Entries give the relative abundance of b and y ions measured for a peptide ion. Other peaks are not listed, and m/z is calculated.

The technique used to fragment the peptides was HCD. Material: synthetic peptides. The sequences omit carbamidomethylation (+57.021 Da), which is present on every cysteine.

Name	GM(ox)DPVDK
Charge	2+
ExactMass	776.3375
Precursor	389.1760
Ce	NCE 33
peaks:
> 147.1128 25 y1
> 205.0641 100 b2
> 361.2082 7 y3
> 458.2609 7 y4
END

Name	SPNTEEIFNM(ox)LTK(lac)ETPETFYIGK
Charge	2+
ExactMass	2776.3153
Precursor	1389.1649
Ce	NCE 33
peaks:
> 147.1128 95 y1
> 185.0921 55 b2
> 204.1343 46 y2
> 317.2183 77 y3
> 480.2816 84 y4
> 658.2679 74 b6
> 771.3519 57 b7
> 954.4931 100 y8
> 1184.5834 68 y10
END

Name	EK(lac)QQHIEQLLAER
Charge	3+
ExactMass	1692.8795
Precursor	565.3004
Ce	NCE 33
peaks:
> 175.1190 58 y1
> 244.6450 4 y4^2+
> 304.1616 14 y2
> 330.1660 9 b2
> 362.1747 10 b5^2+
> 375.1987 65 y3
> 418.7167 2 b6^2+
> 458.2245 2 b3
> 488.2827 100 y4
> 547.2673 3 b8^2+
> 554.8091 24 y9^2+
> 601.3668 57 y5
> 682.8677 6 y11^2+
> 723.3420 9 b5
> 729.4254 46 y6
> 782.9257 6 y12^2+
> 836.4261 3 b6
> 858.4680 68 y7
> 965.4687 7 b7
> 971.5520 34 y8
> 1093.5272 5 b8
> 1108.6110 15 y9
> 1206.6113 2 b9
> 1236.6696 2 y10
END